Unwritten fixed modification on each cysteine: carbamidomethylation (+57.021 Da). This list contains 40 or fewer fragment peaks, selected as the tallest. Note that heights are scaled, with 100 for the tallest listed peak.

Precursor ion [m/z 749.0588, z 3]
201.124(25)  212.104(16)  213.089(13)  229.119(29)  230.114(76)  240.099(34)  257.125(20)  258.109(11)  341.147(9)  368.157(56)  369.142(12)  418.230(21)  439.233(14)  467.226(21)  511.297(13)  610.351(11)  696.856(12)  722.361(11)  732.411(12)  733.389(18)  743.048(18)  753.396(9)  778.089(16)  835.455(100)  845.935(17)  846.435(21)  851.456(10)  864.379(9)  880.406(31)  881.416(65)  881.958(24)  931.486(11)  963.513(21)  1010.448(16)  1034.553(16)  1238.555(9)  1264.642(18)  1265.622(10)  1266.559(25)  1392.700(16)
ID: QQQVAGGALGATEAQPQGHLQR, probability 90%
Modified residues: none
Chemical formula: C93H153N33O32
Theoretical neutral mass: 2244.1359 Da
Explained intensity: 57%
Bonds covered: 8 of 21
Observed mass: 2244.155 Da
Order not fixed by the main ion series: Q3-A5, G6-A8, G10-A11, T12-E13, P16-R22
Ions assigned: int GAT-H2O = 212.104; int GAT = 230.114; b2-NH3 = 240.099; b2 = 257.125; b3-NH3 = 368.157; y7^2+ = 418.230; b4-NH3 = 467.226; y13^2+ = 696.856; b8-H2O = 722.361; parent-H2O^3+ = 743.048; y14^2+ = 753.396; y7 = 835.455; y17^2+ = 845.935; y17^2+ 13C = 846.435; y8 = 963.513; y9 = 1034.553; y11 = 1264.642; b14-NH3 = 1265.622; y13 = 1392.700

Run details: Sample from Homo sapiens. MS2 fragmentation method: HCD.